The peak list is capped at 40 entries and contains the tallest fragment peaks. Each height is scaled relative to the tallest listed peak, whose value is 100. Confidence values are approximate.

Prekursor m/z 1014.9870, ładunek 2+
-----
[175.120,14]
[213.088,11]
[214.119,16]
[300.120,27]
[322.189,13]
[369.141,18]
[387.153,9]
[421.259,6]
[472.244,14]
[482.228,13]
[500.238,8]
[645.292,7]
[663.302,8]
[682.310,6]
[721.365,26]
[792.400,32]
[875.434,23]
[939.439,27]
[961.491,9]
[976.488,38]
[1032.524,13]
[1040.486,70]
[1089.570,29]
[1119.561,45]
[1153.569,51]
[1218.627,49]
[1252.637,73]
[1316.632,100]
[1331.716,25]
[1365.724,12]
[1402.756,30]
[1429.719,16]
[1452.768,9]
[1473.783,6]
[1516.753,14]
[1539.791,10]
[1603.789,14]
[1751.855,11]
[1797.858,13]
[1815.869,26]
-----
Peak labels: y1 = 175.120, y2 = 322.189, y3 = 421.259, y6 = 721.365, y7 = 792.400, y8 = 939.439, y9 = 1040.486, y10 = 1153.569, y11 = 1316.632, y12 = 1429.719, y13 = 1516.753, y14 = 1603.789, y16 = 1815.869, b2 = 214.119, y8-CH4SO = 875.434, y9-CH4SO = 976.488, y10-CH4SO = 1089.570, y11-CH4SO = 1252.637, y12-CH4SO = 1365.724, y14-CH4SO = 1539.791, y16-CH4SO = 1751.855, y16-H2O = 1797.858, internal-PD = 213.088, internal-PDS = 300.120, internal-PDSS = 387.153, internal-PDSSI = 500.238, internal-PDSSIY = 663.302
ID: VNPDSSIYLTM(+15.99)AGNEVFR
ID confidence: 99%
Modified residues: oxidation on M11; Molecular formula: C88H137N23O30S; Calculated monoisotopic mass: 2027.9622 Da; Share of listed intensity explained: 74%; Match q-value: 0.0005; Protein: Beta-ketoacyl-[acyl-carrier-protein] synthase III (fabH, A0A7H8UIN5); Residues: 197-214; Order taken from the database: V1-N2, P3-D4, G13-E15

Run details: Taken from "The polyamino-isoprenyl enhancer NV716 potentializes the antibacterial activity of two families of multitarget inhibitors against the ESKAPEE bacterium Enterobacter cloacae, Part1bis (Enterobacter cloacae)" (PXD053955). The biological material was derived from Enterobacter cloacae. Sample conditions: strain: ATCC 23355; material: cell lysate; extract: streptavidin enrichment of click-labelled proteins. Cleavage enzyme: trypsin. For these measurements the instrument was Q Exactive Plus. Processing: isotope clusters collapsed and converted to charge 1; other peaks left as measured.